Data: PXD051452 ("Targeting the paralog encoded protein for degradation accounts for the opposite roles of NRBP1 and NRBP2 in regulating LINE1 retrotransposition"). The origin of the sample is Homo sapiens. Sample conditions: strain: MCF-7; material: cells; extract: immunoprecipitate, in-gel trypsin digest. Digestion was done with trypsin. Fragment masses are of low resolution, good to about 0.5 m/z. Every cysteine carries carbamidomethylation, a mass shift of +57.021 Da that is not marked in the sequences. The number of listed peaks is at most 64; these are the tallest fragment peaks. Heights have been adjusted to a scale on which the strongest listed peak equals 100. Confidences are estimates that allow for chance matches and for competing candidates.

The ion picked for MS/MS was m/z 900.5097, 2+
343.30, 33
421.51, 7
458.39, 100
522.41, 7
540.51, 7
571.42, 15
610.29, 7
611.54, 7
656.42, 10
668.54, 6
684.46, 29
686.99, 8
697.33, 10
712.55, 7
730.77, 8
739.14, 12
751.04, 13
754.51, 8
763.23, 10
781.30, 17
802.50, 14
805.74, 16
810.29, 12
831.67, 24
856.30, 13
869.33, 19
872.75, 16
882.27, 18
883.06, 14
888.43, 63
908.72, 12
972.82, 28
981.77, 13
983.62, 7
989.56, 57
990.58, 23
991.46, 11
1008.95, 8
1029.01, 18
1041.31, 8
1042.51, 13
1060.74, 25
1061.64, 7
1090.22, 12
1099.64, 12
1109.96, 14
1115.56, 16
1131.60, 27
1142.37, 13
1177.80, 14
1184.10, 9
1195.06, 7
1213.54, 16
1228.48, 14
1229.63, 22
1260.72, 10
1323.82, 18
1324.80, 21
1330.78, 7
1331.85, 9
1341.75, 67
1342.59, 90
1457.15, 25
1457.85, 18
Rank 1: LLLEAQ[Deamidated]AATGFLLDPVK
Estimated probability: 0.75
Also possible: LLLEAQAATGFLLDPVK picked at isotope +1 0.20
Source protein: Plectin (PLEC, Q15149) | Position in protein: 3859-3875 | Precursor neutral mass: 1799.005 Da
Labelled peaks (first sequence):
343.30, 33 y3
421.51, 7 none
458.39, 100 y4
522.41, 7 b5-H2O
540.51, 7 b5
571.42, 15 y5
610.29, 7 none
611.54, 7 none
656.42, 10 none
668.54, 6 none
684.46, 29 y6
686.99, 8 none
697.33, 10 none
712.55, 7 a7
730.77, 8 y14++
739.14, 12 none
751.04, 13 none
754.51, 8 none
763.23, 10 none
781.30, 17 none
802.50, 14 none
805.74, 16 none
810.29, 12 none
831.67, 24 y7
856.30, 13 none
869.33, 19 none
872.75, 16 none
882.27, 18 none
883.06, 14 none
888.43, 63 y8
908.72, 12 none
972.82, 28 none
981.77, 13 none
983.62, 7 none
989.56, 57 y9
990.58, 23 y9 M+1
991.46, 11 none
1008.95, 8 none
1029.01, 18 none
1041.31, 8 none
1042.51, 13 none
1060.74, 25 y10
1061.64, 7 y10 M+1
1090.22, 12 none
1099.64, 12 b11-NH3
1109.96, 14 none
1115.56, 16 none
1131.60, 27 y11
1142.37, 13 none
1177.80, 14 none
1184.10, 9 none
1195.06, 7 none
1213.54, 16 none
1228.48, 14 none
1229.63, 22 b12
1260.72, 10 y12
1323.82, 18 none
1324.80, 21 b13-H2O
1330.78, 7 none
1331.85, 9 y13
1341.75, 67 none
1342.59, 90 b13
1457.15, 25 none
1457.85, 18 b14